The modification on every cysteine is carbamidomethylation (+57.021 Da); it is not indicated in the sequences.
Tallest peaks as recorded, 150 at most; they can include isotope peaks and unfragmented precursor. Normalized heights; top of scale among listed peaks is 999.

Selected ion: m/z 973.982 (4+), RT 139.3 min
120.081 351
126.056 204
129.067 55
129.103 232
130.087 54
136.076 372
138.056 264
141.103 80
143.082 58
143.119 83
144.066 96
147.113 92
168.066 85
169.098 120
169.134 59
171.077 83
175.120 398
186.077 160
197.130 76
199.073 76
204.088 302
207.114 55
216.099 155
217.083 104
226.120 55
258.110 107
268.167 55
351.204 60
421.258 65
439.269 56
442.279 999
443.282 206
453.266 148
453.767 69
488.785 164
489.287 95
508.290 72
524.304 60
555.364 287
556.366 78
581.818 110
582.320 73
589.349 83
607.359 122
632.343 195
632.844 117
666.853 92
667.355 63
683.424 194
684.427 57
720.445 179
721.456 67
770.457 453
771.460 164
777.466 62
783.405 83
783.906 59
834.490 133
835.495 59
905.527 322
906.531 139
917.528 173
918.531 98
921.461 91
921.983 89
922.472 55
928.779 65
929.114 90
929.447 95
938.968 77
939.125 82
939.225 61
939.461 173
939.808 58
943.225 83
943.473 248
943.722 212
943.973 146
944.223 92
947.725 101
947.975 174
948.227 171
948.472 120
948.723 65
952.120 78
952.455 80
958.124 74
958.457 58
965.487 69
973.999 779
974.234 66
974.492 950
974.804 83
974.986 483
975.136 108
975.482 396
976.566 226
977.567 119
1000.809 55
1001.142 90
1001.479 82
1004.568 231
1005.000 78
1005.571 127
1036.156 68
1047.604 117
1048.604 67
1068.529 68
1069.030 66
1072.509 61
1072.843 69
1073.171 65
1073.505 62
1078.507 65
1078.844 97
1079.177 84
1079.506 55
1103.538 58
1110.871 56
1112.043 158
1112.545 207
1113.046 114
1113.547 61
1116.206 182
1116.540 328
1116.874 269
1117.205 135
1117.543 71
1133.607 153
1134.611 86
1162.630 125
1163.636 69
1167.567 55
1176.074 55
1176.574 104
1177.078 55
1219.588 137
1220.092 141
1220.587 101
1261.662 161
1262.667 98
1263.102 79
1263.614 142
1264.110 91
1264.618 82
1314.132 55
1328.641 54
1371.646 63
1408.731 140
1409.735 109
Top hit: unassigned
Measured neutral mass: 3891.899 Da

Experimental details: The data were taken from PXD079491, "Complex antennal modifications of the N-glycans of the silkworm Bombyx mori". The biological material was derived from Bombyx mori. The sample: extract: HILIC glycopeptide enrichment, trypsin in-solution digest. Proteolysis: trypsin. The spectra come from Q Exactive HF, and fragmentation was by HCD.